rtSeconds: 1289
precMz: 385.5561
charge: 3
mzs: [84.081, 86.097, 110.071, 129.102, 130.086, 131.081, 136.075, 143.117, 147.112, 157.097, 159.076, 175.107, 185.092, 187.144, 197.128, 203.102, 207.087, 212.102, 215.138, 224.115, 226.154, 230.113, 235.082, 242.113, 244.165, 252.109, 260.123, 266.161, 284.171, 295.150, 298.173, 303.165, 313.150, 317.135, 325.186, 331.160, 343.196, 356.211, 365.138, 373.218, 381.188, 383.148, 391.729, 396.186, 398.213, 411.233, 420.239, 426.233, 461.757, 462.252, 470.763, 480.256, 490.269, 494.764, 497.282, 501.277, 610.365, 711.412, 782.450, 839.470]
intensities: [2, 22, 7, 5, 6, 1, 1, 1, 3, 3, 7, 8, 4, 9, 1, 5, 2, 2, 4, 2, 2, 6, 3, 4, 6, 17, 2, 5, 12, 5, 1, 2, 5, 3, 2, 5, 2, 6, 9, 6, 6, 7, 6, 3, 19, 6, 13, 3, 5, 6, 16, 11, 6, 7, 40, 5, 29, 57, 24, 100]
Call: ITTGATIVNHK
Assignment confidence: near certain, 99%
Mods: none | Molecular formula: C50H87N15O16 | Mass error: +0.8 ppm | Matched intensity: 86% | Backbone bonds with an ion: 9 of 10 | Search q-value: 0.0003 | Order not fixed by the main ion series: I1-T2
Fragment assignments: 84.081: immonium K-17 | 86.097: immonium L/I | 110.071: immonium H | 129.102: y1-18 | 130.086: y1-17 | 131.081: internal TG-28 | 147.112: y1 | 159.076: internal TG | 175.107: internal TT-28 | 185.092: internal TT-18 | 187.144: a2 | 197.128: b2-18 | 203.102: internal TT | 212.102: internal TGA-18 | 215.138: b2 | 224.115: internal NH-28 | 230.113: internal TGA | 242.113: internal TTG-18 | 252.109: internal NH | 260.123: internal TTG | 266.161: y2-18 | 284.171: y2 | 298.173: b3-18 | 331.160: internal TTGA | 343.196: internal GATI | 356.211: y6^2 | 381.188: y3-17 | 391.729: y7^2 | 398.213: y3 | 411.233: y8-18^2 | 420.239: y8^2 | 426.233: b5-18 | 461.757: y9-18^2 | 462.252: y9-17^2 | 470.763: y9^2 | 480.256: y4-17 | 497.282: y4 | 610.365: y5 | 711.412: y6 | 782.450: y7 | 839.470: y8

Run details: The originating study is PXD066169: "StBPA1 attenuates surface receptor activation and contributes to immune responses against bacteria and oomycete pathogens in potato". Species: Solanum tuberosum. Sample details: material: recombinant protein (GST-StBPA) in vitro kinase reaction; treatment: MBP-StBAK1 kinase domain. Peptides were produced with trypsin as the protease. Acquisition was done on Q Exactive.